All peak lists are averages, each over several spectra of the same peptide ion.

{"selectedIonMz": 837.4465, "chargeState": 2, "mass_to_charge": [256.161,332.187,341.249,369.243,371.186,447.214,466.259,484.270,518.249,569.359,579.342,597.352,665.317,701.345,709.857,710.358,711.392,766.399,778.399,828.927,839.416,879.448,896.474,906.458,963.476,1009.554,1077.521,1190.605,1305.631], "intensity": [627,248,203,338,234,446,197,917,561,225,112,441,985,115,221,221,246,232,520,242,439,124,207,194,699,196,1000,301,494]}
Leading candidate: AALLDINGQIFADQGK
How sure: 99%
Alternatives: -
Explained intensity: 94%
Bonds covered: 12 of 15
Source protein: Malate dehydrogenase [NADP], chloroplastic (P15719)
Organism: Zea mays
Fragment matches: b3 (256.161), y3 (332.187), a4 (341.249), b4 (369.243), y4 (447.214), b5-H2O (466.259), b5 (484.270), y5 (518.249), a6 (569.359), b6-H2O (579.342), b6 (597.352), y6 (665.317), y13-NH3²⁺ (701.345), y13²⁺ (709.857), y13²⁺ M+1 (710.358), b7 (711.392), y14²⁺ (766.399), y7 (778.399), prec-NH3²⁺ (828.927), b9-NH3 (879.448), b9 (896.474), y8 (906.458), y9 (963.476), b10 (1009.554), y10 (1077.521), y11 (1190.605), y12 (1305.631)

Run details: Species: Zea mays. Fragment ions were generated by CID.